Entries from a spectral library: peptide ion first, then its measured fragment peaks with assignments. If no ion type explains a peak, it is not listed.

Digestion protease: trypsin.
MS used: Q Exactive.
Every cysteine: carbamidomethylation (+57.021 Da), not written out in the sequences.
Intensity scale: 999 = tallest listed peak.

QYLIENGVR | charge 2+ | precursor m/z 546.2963
[
84.045 [49] <immonium E-H2O>
86.097 [770] <immonium L/I>
87.056 [31] <immonium N>
101.072 [48] <a1>
136.076 [159] <immonium Y>
158.093 [44] <y1-NH3>
175.119 [166] <y1>
243.134 [20] <IE internal>
264.134 [227] <a2>
274.118 [308] <b2-H2O>
275.102 [29] <b2-NH3>
292.129 [55] <b2>
331.210 [43] <y3>
387.202 [88] <b3-H2O>
388.185 [84] <b3-NH3>
405.213 [94] <b3>
428.225 [69] <y4-NH3>
445.251 [384] <y4>
556.285 [84] <y5-H2O>
557.266 [58] <y5-NH3>
574.294 [877] <y5>
670.353 [35] <y6-NH3>
687.379 [881] <y6>
783.436 [25] <y7-NH3>
800.462 [999] <y7>
963.528 [94] <y8>
]
Est. probability: 99%

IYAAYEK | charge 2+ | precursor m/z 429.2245
[
84.045 [81] <immonium E-H2O>
84.081 [145] <immonium K-NH3>
86.097 [999] <immonium L/I>
102.055 [19] <immonium E>
129.102 [265] <y1-H2O>
130.086 [51] <y1-NH3>
136.076 [106] <immonium Y>
147.113 [141] <y1>
249.160 [33] <a2>
258.146 [28] <y2-H2O>
306.146 [17] <YAA internal>
439.220 [19] <y3>
510.257 [12] <y4>
581.295 [43] <y5>
744.358 [12] <y6>
]
Est. probability: 98%

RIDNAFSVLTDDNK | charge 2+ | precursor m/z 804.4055
[
120.081 [42] <immonium F>
129.102 [210] <y1-H2O>
130.086 [63] <y1-NH3>
147.113 [82] <y1>
244.129 [65] <y2-NH3>
261.156 [211] <y2>
332.108 [35] <TDD internal>
359.156 [33] <y3-NH3>
376.183 [84] <y3>
385.219 [185] <b3>
491.210 [88] <y4>
570.301 [68] <b5>
575.232 [33] <y5-NH3>
592.258 [114] <y5>
689.373 [40] <a6>
705.343 [86] <y6>
717.368 [145] <b6>
786.391 [80] <b7-H2O>
875.475 [237] <a8>
886.444 [33] <b8-NH3>
903.469 [385] <b8>
988.556 [269] <a9>
1016.551 [271] <b9>
1089.602 [60] <a10>
1117.599 [75] <b10>
1215.605 [26] <b11-NH3>
1232.629 [250] <b11>
1330.624 [41] <b12-NH3>
1347.656 [476] <b12>
1461.692 [103] <b13>
1607.796 [999] <parent>
]
Est. probability: 99%

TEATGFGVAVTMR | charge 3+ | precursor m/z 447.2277
[
102.055 [31] <immonium E>
104.053 [33] <immonium M>
120.081 [999] <immonium F>
129.103 [165] <GV-CO internal>
143.118 [160] <VA-CO internal>
157.098 [51] <GV internal>
171.113 [74] <VA internal>
173.129 [36] <VT-CO internal>
175.119 [328] <y1>
201.124 [34] <VT internal>
203.103 [82] <a2>
205.100 [97] <TM-CO internal>
231.098 [74] <b2>
233.096 [57] <TM internal>
272.161 [33] <AVT internal>
289.157 [49] <y5^2>
302.135 [47] <b3>
306.161 [63] <y2>
390.181 [69] <y3-NH3>
407.208 [508] <y3>
442.191 [33] <b5-H2O>
506.276 [491] <y4>
577.313 [970] <y5>
646.283 [165] <b7-H2O>
664.295 [69] <b7>
676.382 [44] <y6>
733.404 [128] <y7>
937.490 [48] <y9>
]
Est. probability: 99%

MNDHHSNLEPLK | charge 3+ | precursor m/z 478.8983
[
102.055 [107] <immonium E>
104.053 [999] <immonium M>
110.072 [629] <immonium H>
129.103 [739] <y1-H2O>
130.086 [514] <y1-NH3>
147.113 [750] <y1>
183.150 [369] <PL-CO internal>
211.144 [161] <PL internal>
225.099 [78] <HS internal>
227.103 [80] <EP internal>
253.094 [90] <DH internal>
260.197 [222] <y2>
275.126 [116] <HH internal>
357.250 [933] <y3>
367.136 [65] <NDH internal>
418.660 [248] <b7^2>
468.283 [111] <y4-H2O>
475.203 [96] <b8^2>
498.178 [46] <b4>
504.193 [58] <NDHH internal>
539.722 [48] <b9^2>
635.234 [48] <b5>
652.325 [101] <y11^2>
713.420 [45] <y6>
800.451 [402] <y7>
819.285 [88] <b7-NH3>
836.311 [68] <b7>
921.403 [206] <a8>
937.507 [309] <y8>
949.393 [43] <b8>
1074.574 [309] <y9>
1078.436 [59] <b9>
]
Est. probability: 99%

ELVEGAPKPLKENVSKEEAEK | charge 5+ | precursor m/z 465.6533
[
187.072 [25] <EG internal>
201.124 [111] <VE-CO internal>
215.139 [105] <a2>
225.124 [34] <b2-H2O>
226.119 [115] <GAP internal>
226.155 [277] <PK internal>
229.119 [38] <VE internal>
258.146 [40] <y2-H2O>
286.141 [30] <VEG internal>
339.240 [43] <KPL internal>
347.193 [55] <y3>
410.707 [37] <y7^2>
476.236 [60] <y4>
517.261 [37] <y9^2>
575.984 [75] <y15^3>
587.271 [33] <y5-H2O>
605.275 [120] <y5>
618.671 [53] <y17^3>
681.393 [40] <PLKENV internal>
702.375 [92] <y12^2>
733.377 [56] <y6>
742.391 [35] <y13-NH3^2>
814.947 [37] <y14^2>
820.406 [306] <y7>
919.476 [70] <y8>
1033.518 [50] <y9>
1162.555 [53] <y10>
1290.649 [258] <y11>
1482.772 [87] <y13-H2O>
1500.791 [999] <y13>
1725.943 [26] <y15>
1726.948 [40] <y15 iso1>
1853.997 [198] <y17>
1965.039 [618] <y18-H2O>
1983.047 [116] <y18>
]
Est. probability: 99%